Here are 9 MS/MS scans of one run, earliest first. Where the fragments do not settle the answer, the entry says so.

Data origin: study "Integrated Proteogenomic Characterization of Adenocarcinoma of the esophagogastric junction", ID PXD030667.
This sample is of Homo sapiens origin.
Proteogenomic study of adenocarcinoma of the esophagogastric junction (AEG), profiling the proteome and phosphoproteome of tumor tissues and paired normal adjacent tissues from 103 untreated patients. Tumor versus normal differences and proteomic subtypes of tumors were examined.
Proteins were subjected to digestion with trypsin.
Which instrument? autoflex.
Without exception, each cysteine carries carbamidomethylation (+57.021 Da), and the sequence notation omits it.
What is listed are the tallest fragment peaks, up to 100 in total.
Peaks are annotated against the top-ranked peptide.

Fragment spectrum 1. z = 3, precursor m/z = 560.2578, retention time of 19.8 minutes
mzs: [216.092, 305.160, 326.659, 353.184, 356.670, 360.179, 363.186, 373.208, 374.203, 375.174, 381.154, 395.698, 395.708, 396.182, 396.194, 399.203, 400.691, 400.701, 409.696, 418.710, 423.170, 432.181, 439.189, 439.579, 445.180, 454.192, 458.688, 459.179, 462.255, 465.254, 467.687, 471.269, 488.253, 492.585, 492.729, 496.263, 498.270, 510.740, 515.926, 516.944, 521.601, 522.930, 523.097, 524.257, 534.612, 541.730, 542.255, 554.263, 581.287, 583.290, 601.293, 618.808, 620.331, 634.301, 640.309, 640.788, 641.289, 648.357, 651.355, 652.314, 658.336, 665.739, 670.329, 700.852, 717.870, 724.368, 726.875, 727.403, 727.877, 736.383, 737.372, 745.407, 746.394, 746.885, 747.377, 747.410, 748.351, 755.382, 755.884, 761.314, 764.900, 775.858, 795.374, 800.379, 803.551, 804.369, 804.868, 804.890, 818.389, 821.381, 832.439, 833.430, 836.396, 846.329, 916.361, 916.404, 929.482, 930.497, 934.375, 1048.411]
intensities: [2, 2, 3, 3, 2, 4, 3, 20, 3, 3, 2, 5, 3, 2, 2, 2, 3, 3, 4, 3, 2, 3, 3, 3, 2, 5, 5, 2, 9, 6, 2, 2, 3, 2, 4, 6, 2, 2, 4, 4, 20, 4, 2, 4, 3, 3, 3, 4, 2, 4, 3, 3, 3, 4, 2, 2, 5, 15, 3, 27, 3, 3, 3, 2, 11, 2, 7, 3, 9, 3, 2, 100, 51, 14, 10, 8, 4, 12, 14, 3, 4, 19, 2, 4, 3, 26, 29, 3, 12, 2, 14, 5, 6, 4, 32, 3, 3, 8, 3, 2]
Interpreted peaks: 326.659 -> b8-H3PO4²⁺ | 363.186 -> y3 | 373.208 -> y7²⁺ | 399.203 -> b5 | 418.710 -> b10-H3PO4²⁺ | 458.688 -> b10-H2O²⁺ | 459.179 -> b10-NH3²⁺ | 462.255 -> y4 | 465.254 -> y9²⁺ | 467.687 -> b10²⁺ | 496.263 -> b6 | 510.740 -> b12-H3PO4²⁺ | 554.263 -> p-H2O³⁺ | 583.290 -> b7 | 640.788 -> y12²⁺ | 648.357 -> y6 | 652.314 -> b8-H3PO4 | 726.875 -> y15-H3PO4²⁺ | 727.403 -> y7-H2O | 745.407 -> y7 | 755.382 -> y16-H3PO4²⁺ | 755.884 -> y16-H3PO4²⁺ isotope | 775.858 -> y15²⁺ | 795.374 -> y16-H2O²⁺ | 804.369 -> y16²⁺ | 804.868 -> y16²⁺ isotope | 832.439 -> y8 | 836.396 -> b10-H3PO4 | 916.361 -> b10-H2O | 929.482 -> y9 | 934.375 -> b10
Plausible peptides:
1) AGGGRPSS(+79.97)PSPSVVSEK - 95%
Intensity explained: 54%; Organism: Homo sapiens; Precursor neutral mass: 1677.752 Da

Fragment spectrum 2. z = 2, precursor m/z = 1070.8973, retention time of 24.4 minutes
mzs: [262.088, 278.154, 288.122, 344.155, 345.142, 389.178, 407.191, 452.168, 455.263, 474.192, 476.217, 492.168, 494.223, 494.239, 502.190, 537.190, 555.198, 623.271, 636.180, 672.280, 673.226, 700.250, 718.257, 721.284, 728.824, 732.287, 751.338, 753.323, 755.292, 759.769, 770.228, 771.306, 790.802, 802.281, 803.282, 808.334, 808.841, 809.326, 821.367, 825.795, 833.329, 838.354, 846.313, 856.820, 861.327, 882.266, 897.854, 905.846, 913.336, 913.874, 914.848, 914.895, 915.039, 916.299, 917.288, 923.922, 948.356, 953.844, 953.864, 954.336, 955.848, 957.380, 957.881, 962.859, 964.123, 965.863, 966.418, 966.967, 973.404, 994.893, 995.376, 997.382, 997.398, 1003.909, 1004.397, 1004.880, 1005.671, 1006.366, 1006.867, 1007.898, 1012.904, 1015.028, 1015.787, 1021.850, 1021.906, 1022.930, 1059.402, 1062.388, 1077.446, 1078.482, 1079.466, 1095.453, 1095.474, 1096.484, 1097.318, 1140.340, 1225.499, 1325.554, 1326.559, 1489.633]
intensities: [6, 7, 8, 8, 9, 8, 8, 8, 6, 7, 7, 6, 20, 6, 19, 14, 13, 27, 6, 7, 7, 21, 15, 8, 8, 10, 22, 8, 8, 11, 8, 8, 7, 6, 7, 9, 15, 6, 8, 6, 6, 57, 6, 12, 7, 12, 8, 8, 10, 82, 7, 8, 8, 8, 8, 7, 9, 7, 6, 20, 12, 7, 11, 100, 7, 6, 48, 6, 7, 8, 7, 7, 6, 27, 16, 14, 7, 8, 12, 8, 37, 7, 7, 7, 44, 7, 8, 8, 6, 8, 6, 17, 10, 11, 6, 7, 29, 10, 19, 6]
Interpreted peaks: 278.154 -> y2 | 344.155 -> int. QSQ | 345.142 -> int. EQS | 389.178 -> y3-H2O | 407.191 -> y3 | 476.217 -> y4-H2O | 494.223 -> y4 | 555.198 -> b6-H3PO4 | 623.271 -> y5 | 718.257 -> b7-H3PO4 | 751.338 -> y6 | 838.354 -> y7 | 856.820 -> y14²⁺ | 913.874 -> y16-H3PO4²⁺ | 917.288 -> b8 | 948.356 -> b9-H3PO4 | 953.864 -> y16-H2O²⁺ | 954.336 -> y16-NH3²⁺ | 957.380 -> y17-H3PO4²⁺ | 957.881 -> y17-H3PO4²⁺ isotope | 962.859 -> y16²⁺ | 966.418 -> y8 | 997.382 -> y17-H2O²⁺ | 1006.366 -> y17²⁺ | 1006.867 -> y17²⁺ isotope | 1021.906 -> p-H3PO4²⁺ | 1062.388 -> p-NH3²⁺ | 1077.446 -> y9-H2O | 1095.453 -> y9 | 1325.554 -> y11
Plausible peptides:
1) ESPDGS(+79.97)YTEEQSQESEMK - 95%
Intensity explained: 48%; Organism: Homo sapiens; Precursor neutral mass: 2139.780 Da

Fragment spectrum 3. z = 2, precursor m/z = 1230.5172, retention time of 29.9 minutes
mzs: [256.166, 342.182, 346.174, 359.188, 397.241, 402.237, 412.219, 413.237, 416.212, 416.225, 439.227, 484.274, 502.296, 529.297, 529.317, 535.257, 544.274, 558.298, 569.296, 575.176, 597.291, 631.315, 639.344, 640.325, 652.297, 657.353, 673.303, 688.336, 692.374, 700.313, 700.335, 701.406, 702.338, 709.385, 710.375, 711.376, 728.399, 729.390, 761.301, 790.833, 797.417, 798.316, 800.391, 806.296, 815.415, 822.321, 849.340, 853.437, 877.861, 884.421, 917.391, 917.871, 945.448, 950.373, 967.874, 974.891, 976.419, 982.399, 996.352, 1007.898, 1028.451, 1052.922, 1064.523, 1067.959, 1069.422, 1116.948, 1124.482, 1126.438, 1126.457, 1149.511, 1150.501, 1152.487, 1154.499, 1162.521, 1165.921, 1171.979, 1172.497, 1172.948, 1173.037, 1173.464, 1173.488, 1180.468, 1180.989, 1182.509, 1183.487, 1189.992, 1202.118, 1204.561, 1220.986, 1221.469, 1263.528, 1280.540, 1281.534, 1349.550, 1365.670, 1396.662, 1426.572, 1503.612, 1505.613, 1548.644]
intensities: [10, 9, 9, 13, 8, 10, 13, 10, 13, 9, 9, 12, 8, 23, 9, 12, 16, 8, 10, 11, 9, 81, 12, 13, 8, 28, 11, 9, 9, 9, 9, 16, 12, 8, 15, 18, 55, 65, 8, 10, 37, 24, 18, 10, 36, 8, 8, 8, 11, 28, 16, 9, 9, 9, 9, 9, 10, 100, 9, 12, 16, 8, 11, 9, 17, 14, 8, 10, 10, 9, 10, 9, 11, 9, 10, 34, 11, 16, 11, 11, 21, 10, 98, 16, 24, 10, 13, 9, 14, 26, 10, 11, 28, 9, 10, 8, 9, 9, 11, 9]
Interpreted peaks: 359.188 -> b4 | 412.219 -> b5-H2O | 529.297 -> b6 | 631.315 -> y6 | 639.344 -> b7-H2O | 640.325 -> b7-NH3 | 657.353 -> b7 | 700.335 -> y7-H3PO4 | 710.375 -> b8-H2O | 711.376 -> b8-NH3 | 728.399 -> b8 | 797.417 -> b9-H2O | 798.316 -> y7 | 815.415 -> b9 | 884.421 -> y9-H3PO4 | 917.391 -> y19-H3PO4²⁺ | 982.399 -> y9 | 1069.422 -> y10 | 1126.457 -> y11 | 1162.521 -> b12-H2O | 1183.487 -> y12 | 1280.540 -> y13 | 1349.550 -> y14-H3PO4
Plausible peptides:
1) ALSSAVQASPTS(+79.97)PGGSPSS(+79.97)PSSGQR - 80%
2) ALSSAVQAS(+79.97)PTSPGGSPSS(+79.97)PSSGQR - 10%
Organism: Homo sapiens; Precursor neutral mass: 2459.020 Da

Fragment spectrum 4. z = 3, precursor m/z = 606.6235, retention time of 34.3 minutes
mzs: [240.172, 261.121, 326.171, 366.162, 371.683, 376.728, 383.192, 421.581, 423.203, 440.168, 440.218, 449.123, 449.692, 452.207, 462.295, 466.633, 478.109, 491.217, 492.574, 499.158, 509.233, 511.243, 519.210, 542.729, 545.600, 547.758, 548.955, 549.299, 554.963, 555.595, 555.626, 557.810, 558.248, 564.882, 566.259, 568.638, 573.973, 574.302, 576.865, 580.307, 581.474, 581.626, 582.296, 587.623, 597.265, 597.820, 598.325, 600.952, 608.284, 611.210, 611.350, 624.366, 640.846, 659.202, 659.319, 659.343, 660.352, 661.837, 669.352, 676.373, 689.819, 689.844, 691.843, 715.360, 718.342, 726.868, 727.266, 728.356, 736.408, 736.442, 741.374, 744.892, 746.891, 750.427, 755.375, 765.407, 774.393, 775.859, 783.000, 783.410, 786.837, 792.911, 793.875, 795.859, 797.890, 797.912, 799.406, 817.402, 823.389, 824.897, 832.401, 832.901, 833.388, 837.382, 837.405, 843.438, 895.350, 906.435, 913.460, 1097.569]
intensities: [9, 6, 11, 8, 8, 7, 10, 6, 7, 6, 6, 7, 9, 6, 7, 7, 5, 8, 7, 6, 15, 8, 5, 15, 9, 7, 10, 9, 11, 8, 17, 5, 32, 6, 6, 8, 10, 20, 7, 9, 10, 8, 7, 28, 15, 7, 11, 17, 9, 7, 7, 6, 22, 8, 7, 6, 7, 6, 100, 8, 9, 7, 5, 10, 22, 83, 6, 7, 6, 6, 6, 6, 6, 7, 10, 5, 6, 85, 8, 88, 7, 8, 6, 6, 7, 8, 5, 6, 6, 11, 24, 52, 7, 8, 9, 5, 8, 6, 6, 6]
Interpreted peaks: 240.172 -> a3 | 261.121 -> int. PY | 326.171 -> int. PLD | 376.728 -> y6²⁺ | 383.192 -> b4 | 440.218 -> b5 | 499.158 -> int. S(+79.97)PYA | 509.233 -> b6-H3PO4 | 549.299 -> y9-NH3²⁺ | 557.810 -> y9²⁺ | 573.973 -> p-H3PO4³⁺ | 574.302 -> p-H3PO4³⁺ isotope | 587.623 -> y15³⁺ | 597.820 -> y10-NH3²⁺ | 600.952 -> p-NH3³⁺ | 640.846 -> y11-H3PO4²⁺ | 669.352 -> y12-H3PO4²⁺ | 689.844 -> y11²⁺ | 718.342 -> y12²⁺ | 726.868 -> y13-H3PO4²⁺ | 775.859 -> y13²⁺ | 783.410 -> y14-H3PO4²⁺ | 823.389 -> y14-H2O²⁺ | 832.401 -> y14²⁺ | 1097.569 -> y9-NH3
Plausible peptides:
1) GPLDGS(+79.97)PYAQVQRPPR - 90%
Intensity explained: 49%; Organism: Homo sapiens; Precursor neutral mass: 1816.849 Da

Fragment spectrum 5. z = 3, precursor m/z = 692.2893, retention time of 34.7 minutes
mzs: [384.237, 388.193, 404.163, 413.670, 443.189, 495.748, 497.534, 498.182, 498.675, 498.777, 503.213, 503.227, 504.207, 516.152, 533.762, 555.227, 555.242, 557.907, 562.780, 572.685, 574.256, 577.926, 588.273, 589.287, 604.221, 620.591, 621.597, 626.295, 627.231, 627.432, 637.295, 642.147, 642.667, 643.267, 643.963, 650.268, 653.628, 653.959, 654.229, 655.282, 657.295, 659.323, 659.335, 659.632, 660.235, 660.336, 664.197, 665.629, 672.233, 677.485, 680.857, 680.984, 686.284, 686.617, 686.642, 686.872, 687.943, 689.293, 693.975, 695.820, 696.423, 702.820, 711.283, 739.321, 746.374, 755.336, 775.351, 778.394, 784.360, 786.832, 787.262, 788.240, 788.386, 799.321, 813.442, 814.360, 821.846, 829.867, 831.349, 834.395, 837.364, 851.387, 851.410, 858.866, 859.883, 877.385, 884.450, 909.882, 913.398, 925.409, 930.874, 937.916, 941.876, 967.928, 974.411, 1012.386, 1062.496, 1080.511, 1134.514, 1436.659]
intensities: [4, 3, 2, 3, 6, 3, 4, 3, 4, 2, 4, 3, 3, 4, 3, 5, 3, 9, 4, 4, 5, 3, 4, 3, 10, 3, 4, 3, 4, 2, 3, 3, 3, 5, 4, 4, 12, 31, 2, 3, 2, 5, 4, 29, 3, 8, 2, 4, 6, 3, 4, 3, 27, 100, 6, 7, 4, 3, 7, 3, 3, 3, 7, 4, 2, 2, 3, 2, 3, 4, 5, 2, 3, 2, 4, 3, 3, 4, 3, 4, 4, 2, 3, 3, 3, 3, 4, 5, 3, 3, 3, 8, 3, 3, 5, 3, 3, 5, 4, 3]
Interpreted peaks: 388.193 -> y4-H3PO4 | 404.163 -> b4 | 413.670 -> y8-H3PO4²⁺ | 498.182 -> y9²⁺ | 555.227 -> y11-H3PO4²⁺ | 574.256 -> y6-H3PO4 | 604.221 -> y11²⁺ | 620.591 -> y17³⁺ | 654.229 -> y6-H2O | 659.632 -> p-H3PO4³⁺ | 672.233 -> y6 | 686.284 -> p-H2O³⁺ | 686.617 -> p-NH3³⁺ | 711.283 -> y13²⁺ | 786.832 -> b15-NH3²⁺ | 787.262 -> y7 | 829.867 -> b16-H3PO4²⁺ | 851.410 -> b8-NH3 | 941.876 -> b18-H2O²⁺ | 1062.496 -> b10-H2O | 1080.511 -> b10 | 1134.514 -> b11-NH3 | 1436.659 -> y14-H3PO4
Plausible peptides:
1) QSGMHLTLPDAHDADS(+79.97)GSR - 80%
2) QSGMHLTLPDAHDADSGS(+79.97)R - 20%
Organism: Homo sapiens; Precursor neutral mass: 2073.846 Da

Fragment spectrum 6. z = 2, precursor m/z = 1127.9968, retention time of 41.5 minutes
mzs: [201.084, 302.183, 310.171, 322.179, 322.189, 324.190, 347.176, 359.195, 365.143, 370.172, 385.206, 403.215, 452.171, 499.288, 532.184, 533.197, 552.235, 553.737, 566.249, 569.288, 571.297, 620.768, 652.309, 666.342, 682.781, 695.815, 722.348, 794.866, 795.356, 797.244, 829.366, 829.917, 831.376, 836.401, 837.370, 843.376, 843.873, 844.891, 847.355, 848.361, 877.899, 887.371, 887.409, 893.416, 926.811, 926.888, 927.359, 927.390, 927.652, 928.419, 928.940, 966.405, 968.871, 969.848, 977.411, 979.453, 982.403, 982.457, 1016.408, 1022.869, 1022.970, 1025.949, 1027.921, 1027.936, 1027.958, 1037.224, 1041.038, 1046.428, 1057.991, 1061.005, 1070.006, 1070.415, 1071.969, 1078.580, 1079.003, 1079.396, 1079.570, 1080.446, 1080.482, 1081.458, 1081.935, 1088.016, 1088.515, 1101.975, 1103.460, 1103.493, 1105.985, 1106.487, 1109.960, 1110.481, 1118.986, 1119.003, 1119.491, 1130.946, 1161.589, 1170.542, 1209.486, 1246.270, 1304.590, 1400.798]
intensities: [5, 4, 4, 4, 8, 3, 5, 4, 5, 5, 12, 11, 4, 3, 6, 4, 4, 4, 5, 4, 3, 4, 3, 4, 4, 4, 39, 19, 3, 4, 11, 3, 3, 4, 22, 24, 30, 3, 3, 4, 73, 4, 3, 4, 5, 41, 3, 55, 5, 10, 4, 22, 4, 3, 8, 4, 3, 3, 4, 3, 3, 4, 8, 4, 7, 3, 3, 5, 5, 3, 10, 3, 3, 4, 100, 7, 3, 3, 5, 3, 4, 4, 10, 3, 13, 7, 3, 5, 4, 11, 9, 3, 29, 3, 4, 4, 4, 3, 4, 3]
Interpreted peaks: 322.189 -> y2 | 385.206 -> b4-H2O | 403.215 -> b4 | 566.249 -> y4 | 569.288 -> b6-H3PO4 | 652.309 -> y11²⁺ | 666.342 -> b7-H3PO4 | 695.815 -> y12²⁺ | 722.348 -> y6 | 794.866 -> y14²⁺ | 829.366 -> y15-H3PO4²⁺ | 837.370 -> y7 | 847.355 -> b8-H2O | 877.899 -> y16-H3PO4²⁺ | 926.888 -> y16²⁺ | 927.390 -> y16²⁺ isotope | 928.419 -> y17-H3PO4²⁺ | 966.405 -> y8 | 977.411 -> y17²⁺ | 1027.936 -> y18²⁺ | 1079.003 -> p-H3PO4²⁺ | 1103.460 -> y9 | 1118.986 -> p-H2O²⁺ | 1119.491 -> p-NH3²⁺
Plausible peptides:
1) LSTTPS(+79.97)PTSSLHEDGVEDFR - 98%
Intensity explained: 58%; Organism: Homo sapiens; Precursor neutral mass: 2253.979 Da

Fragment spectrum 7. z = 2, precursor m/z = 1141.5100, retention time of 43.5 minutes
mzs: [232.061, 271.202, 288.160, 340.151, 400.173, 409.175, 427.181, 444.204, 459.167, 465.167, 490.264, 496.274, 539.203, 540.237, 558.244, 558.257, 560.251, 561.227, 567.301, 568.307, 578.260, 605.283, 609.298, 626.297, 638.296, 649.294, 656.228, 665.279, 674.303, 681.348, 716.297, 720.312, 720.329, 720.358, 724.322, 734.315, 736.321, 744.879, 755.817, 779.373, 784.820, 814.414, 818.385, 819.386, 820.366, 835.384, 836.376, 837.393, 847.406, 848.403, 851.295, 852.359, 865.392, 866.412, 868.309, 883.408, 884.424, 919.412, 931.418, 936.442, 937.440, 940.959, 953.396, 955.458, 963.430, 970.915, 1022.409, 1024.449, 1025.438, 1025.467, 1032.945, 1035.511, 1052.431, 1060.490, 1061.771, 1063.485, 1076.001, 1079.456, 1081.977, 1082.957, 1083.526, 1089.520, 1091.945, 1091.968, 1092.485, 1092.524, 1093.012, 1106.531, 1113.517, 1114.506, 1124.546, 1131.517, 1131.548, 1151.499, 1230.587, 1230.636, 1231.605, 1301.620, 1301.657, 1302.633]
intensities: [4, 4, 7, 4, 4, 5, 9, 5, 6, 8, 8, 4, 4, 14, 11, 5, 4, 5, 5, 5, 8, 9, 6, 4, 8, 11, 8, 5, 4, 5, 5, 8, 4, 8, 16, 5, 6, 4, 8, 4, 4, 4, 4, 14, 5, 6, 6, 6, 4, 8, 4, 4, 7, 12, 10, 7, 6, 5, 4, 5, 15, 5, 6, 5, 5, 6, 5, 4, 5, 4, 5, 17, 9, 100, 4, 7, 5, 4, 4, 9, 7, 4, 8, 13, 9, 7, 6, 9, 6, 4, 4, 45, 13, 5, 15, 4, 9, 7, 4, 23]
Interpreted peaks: 288.160 -> b3 | 444.204 -> b5-H3PO4 | 490.264 -> y4 | 496.274 -> int. PDLAV | 558.257 -> b6-H3PO4 | 605.283 -> y5 | 656.228 -> b6 | 720.312 -> y6 | 819.386 -> y7 | 851.295 -> b8-NH3 | 868.309 -> b8 | 883.408 -> b9-H3PO4 | 963.430 -> y9 | 1032.945 -> y20-NH3²⁺ | 1052.431 -> b10 | 1060.490 -> y10 | 1092.524 -> p-H3PO4²⁺ | 1113.517 -> y11-H2O | 1114.506 -> y11-NH3 | 1124.546 -> b12-H3PO4 | 1131.517 -> y11 | 1151.499 -> b11 | 1230.587 -> y12 | 1301.620 -> y13
Plausible peptides:
1) SISSS(+79.97)NPDLAVAPGSVDDEVSR - 35%
2) S(+79.97)ISSSNPDLAVAPGSVDDEVSR - 30%
3) SISS(+79.97)SNPDLAVAPGSVDDEVSR - 25%
4) SIS(+79.97)SSNPDLAVAPGSVDDEVSR - 5%
Organism: Homo sapiens; Precursor neutral mass: 2281.005 Da

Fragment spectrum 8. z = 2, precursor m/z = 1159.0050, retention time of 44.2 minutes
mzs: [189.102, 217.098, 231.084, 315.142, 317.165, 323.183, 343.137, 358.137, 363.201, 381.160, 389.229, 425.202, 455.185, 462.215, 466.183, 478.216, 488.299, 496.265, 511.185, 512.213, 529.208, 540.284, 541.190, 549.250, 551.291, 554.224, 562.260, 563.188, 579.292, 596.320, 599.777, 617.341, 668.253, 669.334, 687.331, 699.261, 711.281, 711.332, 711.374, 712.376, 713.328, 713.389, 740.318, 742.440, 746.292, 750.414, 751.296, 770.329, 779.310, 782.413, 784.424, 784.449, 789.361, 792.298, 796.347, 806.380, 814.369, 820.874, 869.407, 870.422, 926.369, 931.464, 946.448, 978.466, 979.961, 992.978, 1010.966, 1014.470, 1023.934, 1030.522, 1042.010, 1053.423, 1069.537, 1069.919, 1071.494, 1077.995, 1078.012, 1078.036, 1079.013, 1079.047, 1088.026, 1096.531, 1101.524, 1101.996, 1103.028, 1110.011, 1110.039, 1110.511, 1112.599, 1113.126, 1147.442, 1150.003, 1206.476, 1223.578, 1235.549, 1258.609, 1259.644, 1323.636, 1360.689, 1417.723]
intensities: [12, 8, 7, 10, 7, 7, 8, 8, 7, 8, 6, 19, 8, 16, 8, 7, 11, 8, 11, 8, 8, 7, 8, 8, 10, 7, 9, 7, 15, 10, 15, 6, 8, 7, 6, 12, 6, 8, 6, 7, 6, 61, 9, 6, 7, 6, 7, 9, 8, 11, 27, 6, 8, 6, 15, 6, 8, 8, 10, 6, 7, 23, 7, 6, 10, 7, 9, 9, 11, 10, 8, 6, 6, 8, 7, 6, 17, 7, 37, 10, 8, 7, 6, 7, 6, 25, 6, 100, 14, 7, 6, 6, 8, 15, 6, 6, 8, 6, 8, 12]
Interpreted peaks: 363.201 -> b3 | 579.292 -> b5-H3PO4 | 713.389 -> y6 | 784.424 -> y7 | 796.347 -> b7-H3PO4 | 820.874 -> y14²⁺ | 931.464 -> y8 | 1030.522 -> y9-CH4SO | 1110.011 -> p-H3PO4²⁺ | 1150.003 -> p-H2O²⁺ | 1206.476 -> b10-NH3 | 1223.578 -> y10
Plausible peptides:
1) KAYS(+79.97)FCGTVEYM(+15.99)APEVVNR - 75%
2) KAYSFCGT(+79.97)VEYM(+15.99)APEVVNR - 10%
Precursor neutral mass: 2315.995 Da

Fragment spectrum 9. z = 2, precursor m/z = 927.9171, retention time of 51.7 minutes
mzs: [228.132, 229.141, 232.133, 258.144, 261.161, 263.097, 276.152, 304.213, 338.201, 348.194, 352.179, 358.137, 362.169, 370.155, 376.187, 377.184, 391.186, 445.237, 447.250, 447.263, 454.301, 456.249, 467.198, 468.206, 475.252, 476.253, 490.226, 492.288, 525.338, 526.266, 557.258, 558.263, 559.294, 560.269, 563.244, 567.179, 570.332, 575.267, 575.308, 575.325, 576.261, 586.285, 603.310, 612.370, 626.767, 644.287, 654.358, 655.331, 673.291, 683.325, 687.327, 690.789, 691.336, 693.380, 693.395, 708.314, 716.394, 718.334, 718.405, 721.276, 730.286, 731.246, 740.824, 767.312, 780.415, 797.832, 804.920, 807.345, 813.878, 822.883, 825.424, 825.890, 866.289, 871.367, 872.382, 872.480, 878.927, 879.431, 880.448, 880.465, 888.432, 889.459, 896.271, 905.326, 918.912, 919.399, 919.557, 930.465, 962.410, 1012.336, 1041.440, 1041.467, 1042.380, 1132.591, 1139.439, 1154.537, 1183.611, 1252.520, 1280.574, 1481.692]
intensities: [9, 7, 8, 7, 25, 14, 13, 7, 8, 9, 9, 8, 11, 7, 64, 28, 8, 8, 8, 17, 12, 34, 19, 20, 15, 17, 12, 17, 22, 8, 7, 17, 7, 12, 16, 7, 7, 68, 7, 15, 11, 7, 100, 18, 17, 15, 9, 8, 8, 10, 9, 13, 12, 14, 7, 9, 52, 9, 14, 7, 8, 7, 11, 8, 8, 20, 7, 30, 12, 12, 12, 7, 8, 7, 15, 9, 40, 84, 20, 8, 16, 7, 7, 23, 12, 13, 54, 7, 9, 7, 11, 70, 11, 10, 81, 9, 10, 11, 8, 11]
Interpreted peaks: 228.132 -> int. VQ | 258.144 -> y2-H2O | 261.161 -> b2 | 276.152 -> y2 | 348.194 -> a3 | 362.169 -> int. FDV | 376.187 -> b3 | 391.186 -> y3 | 475.252 -> b4 | 490.226 -> int. FDVQ | 557.258 -> y5-H2O | 575.267 -> y5 | 586.285 -> b5-NH3 | 603.310 -> b5 | 626.767 -> y10²⁺ | 644.287 -> y6-H3PO4 | 690.789 -> y11²⁺ | 691.336 -> y12-H3PO4²⁺ | 716.394 -> b6 | 797.832 -> y13²⁺ | 807.345 -> y7-H3PO4 | 871.367 -> y14²⁺ | 878.927 -> p-H3PO4²⁺ | 905.326 -> y7 | 918.912 -> p-H2O²⁺ | 919.399 -> p-NH3²⁺ | 1041.467 -> y9-H3PO4 | 1042.380 -> y8 | 1139.439 -> y9 | 1154.537 -> y10-H3PO4 | 1252.520 -> y10 | 1280.574 -> b10 | 1481.692 -> b13-H3PO4
Plausible peptides:
1) IFDVQLPHYS(+79.97)PSDEK - 99%
Intensity explained: 48%; Organism: Homo sapiens; Precursor neutral mass: 1853.820 Da